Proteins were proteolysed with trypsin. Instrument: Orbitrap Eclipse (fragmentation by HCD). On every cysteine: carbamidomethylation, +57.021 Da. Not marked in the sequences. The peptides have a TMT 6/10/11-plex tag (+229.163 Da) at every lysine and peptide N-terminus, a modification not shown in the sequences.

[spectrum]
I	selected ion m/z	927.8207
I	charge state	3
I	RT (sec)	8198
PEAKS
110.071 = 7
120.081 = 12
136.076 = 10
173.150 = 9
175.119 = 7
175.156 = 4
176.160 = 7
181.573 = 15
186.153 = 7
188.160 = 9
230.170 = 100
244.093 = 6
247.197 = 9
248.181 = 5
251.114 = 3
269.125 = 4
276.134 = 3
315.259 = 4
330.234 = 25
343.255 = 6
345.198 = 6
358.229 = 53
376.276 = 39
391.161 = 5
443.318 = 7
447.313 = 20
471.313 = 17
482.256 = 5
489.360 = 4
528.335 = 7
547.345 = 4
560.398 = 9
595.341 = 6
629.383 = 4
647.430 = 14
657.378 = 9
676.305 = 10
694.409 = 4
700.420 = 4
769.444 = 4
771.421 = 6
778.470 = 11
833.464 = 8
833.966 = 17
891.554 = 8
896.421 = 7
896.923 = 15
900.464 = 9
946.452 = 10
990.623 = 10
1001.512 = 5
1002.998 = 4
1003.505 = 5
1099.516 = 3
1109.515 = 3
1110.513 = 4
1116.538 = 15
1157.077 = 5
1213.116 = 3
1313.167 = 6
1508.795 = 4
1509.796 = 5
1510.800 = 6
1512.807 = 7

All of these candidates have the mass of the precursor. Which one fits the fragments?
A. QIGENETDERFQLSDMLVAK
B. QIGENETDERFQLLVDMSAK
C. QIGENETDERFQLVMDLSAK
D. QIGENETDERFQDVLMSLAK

The answer is D, QIGENETDERFQDVLMSLAK. Match counts for b and y ions: 12 for A, 11 for B, 12 for C and 17 for D.

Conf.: 0.99
Ion assignments:
Imm-F 120.08
tag ion 230.17
int. EN 244.09
int. FQ 276.13
a(1) 330.23
b(1) 358.23
y(1) 376.28
int. FQD 391.16
a(2) 443.32
y(2) 447.31
b(2) 471.31
b(3) 528.34
y(3) 560.40
a(4) 629.38
y(4) 647.43
b(4) 657.38
b(5) 771.42
y(5) 778.47
y(12)^2 833.46
y(6) 891.55
b(13)^2 896.42
b(6) 900.46
y(7) 990.62
b(7) 1001.51
b(8)-NH3 1099.52
b(8) 1116.54